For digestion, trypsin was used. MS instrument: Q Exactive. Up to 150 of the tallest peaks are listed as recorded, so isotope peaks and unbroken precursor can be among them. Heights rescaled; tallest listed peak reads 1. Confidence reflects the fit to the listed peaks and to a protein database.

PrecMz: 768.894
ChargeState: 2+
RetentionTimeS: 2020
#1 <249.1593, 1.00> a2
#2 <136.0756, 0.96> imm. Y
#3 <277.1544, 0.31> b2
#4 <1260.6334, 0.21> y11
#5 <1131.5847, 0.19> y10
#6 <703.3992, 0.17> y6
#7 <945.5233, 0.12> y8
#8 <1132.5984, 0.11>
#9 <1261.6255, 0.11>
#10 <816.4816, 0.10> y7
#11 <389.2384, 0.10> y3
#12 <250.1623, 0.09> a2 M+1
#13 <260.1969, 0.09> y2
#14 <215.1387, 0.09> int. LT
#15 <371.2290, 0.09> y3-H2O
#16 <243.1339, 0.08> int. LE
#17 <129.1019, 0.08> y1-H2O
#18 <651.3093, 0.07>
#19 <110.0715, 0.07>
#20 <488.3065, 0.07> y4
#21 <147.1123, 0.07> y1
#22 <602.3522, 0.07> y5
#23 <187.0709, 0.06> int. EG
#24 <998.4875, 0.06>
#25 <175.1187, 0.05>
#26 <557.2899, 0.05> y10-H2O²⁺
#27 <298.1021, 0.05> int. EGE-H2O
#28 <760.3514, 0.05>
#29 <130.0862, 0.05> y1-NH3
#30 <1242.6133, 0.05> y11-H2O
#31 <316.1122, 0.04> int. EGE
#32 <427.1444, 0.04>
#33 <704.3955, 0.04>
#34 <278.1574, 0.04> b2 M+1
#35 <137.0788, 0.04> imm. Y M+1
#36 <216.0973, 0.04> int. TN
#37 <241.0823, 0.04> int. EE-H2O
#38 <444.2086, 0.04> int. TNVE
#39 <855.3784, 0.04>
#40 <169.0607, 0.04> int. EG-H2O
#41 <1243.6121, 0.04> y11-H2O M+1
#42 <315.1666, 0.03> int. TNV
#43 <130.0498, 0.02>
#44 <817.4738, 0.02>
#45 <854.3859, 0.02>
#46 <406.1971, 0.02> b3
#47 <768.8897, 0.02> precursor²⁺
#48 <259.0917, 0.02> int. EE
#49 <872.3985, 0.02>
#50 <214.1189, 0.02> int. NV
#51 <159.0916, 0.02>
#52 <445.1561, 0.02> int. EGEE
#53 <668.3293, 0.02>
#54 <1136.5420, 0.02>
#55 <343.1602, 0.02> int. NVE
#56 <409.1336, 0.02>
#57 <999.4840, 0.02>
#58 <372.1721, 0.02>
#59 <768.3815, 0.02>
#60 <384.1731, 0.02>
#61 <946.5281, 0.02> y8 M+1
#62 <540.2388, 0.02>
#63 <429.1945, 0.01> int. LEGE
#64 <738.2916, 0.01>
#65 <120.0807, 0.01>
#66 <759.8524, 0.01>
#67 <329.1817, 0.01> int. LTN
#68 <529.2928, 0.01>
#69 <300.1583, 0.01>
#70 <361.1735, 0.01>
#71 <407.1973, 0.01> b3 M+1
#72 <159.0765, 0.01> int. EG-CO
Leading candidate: YLEGEELTNVEIK - almost certain
Modified residues: none
Monoisotopic mass: 1535.7719 Da
Intensity explained: 83%
Bond coverage: 10 of 12
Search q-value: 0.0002
Observed mass: 1535.773 Da
Order taken from the database: Y1-L2, G4-E5